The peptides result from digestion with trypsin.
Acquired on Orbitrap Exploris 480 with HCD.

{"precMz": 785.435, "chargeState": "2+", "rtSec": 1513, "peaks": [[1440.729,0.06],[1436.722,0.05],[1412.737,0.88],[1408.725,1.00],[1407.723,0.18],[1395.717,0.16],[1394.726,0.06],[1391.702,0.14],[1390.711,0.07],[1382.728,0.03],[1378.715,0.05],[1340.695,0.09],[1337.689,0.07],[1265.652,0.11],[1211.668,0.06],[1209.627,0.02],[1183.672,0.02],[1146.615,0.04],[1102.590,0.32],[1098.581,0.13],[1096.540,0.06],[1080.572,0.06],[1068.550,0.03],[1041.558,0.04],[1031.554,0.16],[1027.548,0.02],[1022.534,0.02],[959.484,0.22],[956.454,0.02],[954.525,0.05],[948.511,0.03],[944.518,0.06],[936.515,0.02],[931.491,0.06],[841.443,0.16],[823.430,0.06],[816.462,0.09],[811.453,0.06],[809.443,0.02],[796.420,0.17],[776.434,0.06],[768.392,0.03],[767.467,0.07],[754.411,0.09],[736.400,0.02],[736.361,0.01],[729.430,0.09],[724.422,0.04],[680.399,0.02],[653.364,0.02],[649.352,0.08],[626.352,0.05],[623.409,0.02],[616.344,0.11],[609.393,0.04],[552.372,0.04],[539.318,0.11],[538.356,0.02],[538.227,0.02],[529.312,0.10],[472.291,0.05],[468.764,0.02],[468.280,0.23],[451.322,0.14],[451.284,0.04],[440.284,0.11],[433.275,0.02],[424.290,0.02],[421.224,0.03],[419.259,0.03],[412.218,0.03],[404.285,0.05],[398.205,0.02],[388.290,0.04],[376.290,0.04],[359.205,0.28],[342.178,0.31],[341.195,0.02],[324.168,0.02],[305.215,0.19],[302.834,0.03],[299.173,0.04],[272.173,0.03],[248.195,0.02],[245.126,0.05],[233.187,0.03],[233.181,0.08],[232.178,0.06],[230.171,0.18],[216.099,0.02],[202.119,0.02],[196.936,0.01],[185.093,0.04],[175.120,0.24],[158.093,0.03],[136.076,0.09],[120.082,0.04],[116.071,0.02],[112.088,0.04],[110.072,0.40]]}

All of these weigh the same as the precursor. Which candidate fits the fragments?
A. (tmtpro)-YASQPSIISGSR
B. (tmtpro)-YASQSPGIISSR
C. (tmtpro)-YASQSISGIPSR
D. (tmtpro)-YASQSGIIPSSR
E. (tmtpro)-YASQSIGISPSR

C; (tmtpro)-YASQSISGIPSR. The number of matched b and y ions is 10 for A, 12 for B, 19 for C, 12 for D and 16 for E.

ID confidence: very strong, 99%
Ion assignments: y1 = 175.120, y3 = 359.205, y4 = 472.291, y5 = 529.312, y6 = 616.344, y7 = 729.430, y8 = 816.462, y9 = 944.518, y10 = 1031.554, y11 = 1102.590, b1 = 468.280, b2 = 539.318, b3 = 626.352, b4 = 754.411, b5 = 841.443, b6 = 954.525, b7 = 1041.558, b8 = 1098.581, b9 = 1211.668, y1-NH3 = 158.093, y2-NH3 = 245.126, y3-H2O = 341.195, y3-NH3 = 342.178, b4-H2O = 736.400, b5-H2O = 823.430, b6-H2O = 936.515, b8-H2O = 1080.572, b11-NH3 = 1378.715, a1 = 440.284, a9 = 1183.672, p-H2O(2+) = 776.434, imm. R-NH3 = 112.088, imm. Y = 136.076, cleaved tag = 305.215